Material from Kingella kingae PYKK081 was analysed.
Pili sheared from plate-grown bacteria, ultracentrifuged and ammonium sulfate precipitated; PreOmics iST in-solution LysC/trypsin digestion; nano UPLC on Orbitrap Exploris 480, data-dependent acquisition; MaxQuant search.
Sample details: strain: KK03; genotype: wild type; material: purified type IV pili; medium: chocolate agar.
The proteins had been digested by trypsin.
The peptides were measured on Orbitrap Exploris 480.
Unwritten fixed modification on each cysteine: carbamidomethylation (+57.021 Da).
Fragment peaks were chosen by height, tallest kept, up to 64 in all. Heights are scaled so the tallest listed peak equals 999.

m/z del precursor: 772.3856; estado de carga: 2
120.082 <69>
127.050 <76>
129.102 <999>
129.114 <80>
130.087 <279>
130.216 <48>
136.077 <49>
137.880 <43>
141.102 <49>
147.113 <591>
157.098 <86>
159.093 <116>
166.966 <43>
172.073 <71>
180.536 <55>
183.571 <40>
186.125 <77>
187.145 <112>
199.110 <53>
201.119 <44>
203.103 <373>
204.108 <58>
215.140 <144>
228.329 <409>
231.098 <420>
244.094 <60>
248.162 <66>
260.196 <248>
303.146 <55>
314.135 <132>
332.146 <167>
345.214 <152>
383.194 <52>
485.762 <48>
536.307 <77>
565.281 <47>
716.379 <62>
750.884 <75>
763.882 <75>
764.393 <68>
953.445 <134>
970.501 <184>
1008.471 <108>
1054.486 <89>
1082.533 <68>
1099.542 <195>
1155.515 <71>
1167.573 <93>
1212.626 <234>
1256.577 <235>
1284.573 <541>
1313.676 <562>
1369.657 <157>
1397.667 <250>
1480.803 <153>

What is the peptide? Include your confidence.
TETLEYRDFELK
Estimated probability: 99%

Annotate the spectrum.
120.082 -> imm F | 129.102 -> y_1-H2O | 129.114 -> imm R | 130.087 -> y_1-NH3 | 136.077 -> imm Y | 147.113 -> y_1 | 187.145 -> int. TL-CO | 203.103 -> a_2 | 204.108 -> a_2 M+1 | 215.140 -> int. TL | 231.098 -> b_2 | 260.196 -> y_2 | 314.135 -> b_3-H2O | 332.146 -> b_3 | 536.307 -> y_4 | 763.882 -> parent-NH3^2 | 970.501 -> y_7 | 1008.471 -> b_8 | 1099.542 -> y_8 | 1212.626 -> y_9 | 1256.577 -> a_10 | 1284.573 -> b_10 | 1313.676 -> y_10 | 1369.657 -> a_11 | 1397.667 -> b_11

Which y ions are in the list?
y1, y2, y4, y7, y8, y9 and y10.

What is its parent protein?
Cytolysin RtxA (rtxA, A1YKW7), residues 691 to 702; number of other genes with the same peptide: 1.

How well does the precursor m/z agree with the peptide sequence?
We calculate m/z 772.3856, so the error is 0.0 ppm.

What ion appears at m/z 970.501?
m/z 970.501 corresponds to y_7, i.e. the last 7 residues (YRDFELK), charge 1+.